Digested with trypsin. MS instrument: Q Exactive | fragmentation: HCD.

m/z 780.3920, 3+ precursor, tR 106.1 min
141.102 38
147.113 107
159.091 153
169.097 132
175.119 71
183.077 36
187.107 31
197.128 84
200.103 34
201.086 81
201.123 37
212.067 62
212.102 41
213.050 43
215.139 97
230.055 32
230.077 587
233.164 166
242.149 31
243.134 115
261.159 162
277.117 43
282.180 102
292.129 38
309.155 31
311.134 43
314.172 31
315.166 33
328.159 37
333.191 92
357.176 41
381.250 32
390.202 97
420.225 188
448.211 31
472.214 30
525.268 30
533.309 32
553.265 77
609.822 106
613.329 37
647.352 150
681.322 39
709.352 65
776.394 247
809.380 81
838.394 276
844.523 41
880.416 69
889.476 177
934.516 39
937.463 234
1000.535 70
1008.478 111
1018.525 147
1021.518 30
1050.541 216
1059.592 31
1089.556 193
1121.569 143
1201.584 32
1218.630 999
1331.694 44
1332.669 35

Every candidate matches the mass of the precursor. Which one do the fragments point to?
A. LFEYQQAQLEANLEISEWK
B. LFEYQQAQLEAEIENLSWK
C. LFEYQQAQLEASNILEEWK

B, sequence LFEYQQAQLEAEIENLSWK. Per candidate, the matched b and y ions number 13 for A, 18 for B and 13 for C.

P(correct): 99%
Marked peaks: 776.394 y6; 1089.556 y9; 420.225 y3; 889.476 y7; 233.164 a2; 261.159 b2; 159.091 immonium W; 647.352 y5; 1018.525 y8; 1121.569 b9; 1008.478 b8; 147.113 y1; 390.202 b3; 333.191 y2; 809.380 b6; 553.265 b4; 880.416 b7; 1331.694 y11; 357.176 internal-IEN; 681.322 b5; 328.159 internal-QQA; 315.166 internal-NLS; 1201.584 y10-NH3; 533.309 y4; 314.172 internal-LEA; 525.268 a4